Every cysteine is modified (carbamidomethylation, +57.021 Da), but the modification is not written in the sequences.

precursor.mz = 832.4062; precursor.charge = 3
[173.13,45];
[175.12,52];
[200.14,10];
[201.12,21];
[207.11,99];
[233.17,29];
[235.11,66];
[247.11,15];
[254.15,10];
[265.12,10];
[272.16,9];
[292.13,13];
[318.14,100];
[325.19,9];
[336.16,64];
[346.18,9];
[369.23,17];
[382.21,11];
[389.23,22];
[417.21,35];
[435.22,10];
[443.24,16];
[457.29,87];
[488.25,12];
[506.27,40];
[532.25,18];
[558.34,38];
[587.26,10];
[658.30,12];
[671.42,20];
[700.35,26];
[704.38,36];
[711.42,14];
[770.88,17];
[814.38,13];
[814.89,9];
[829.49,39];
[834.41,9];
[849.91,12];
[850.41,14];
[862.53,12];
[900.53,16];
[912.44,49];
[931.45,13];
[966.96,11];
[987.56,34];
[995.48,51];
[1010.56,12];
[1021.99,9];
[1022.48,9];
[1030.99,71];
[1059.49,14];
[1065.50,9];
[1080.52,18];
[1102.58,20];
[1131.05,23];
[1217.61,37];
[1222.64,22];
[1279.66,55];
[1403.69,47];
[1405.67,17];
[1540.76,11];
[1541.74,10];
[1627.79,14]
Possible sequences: {"AYTVAGAYASHWDDSAGTLTPGKR": "99%"}
Modifications: none | Molecular formula: C110H163N31O36 | Monoisotopic mass: 2494.1877 Da | Intensity explained: 71% | Cleavages seen: 19 of 23 | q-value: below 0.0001
Fragment annotation: 318.14 (b3-18) | 207.11 (a2) | 457.29 (y4) | 1030.99 (y20^2+) | 235.11 (b2) | 336.16 (b3) | 175.12 (y1) | 995.48 (y19^2+) | 1403.69 (y13) | 173.13 (int. TV-28) | 829.49 (y8) | 558.34 (y5) | 1217.61 (y12) | 417.21 (b4-18) | 987.56 (y10) | 1131.05 (y22^2+) | 201.12 (int. TV) | 1102.58 (y11) | 671.42 (y6) | 1080.52 (y21^2+) | 770.88 (y14^2+) | 900.53 (y9) | 247.11 (int. YT-18) | 850.41 (b9-18) | 1627.79 (y15) | 1059.49 (b21-18^2+) | 931.45 (y17^2+) | 292.13 (int. GAY) | 488.25 (b5-18) | 849.91 (y16^2+) | 1540.76 (y14) | 966.96 (y18^2+) | 265.12 (int. YT) | 435.22 (b4) | 254.15 (int. TVA-18) | 272.16 (int. TVA) | 1021.99 (y20-18^2+) | 1022.48 (y20-17^2+)
Apparently also in the isolation window: WAKGPDALDLTQPPR (2+, m/z 832.94): 711.42 (y6) | 1010.56 (y9) | 1222.64 (y11) | 1279.66 (y12)

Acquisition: Source species: Streptomyces peucetius subsp. caesius. Digested with trypsin. Spectra were recorded on Q Exactive HF using HCD fragmentation.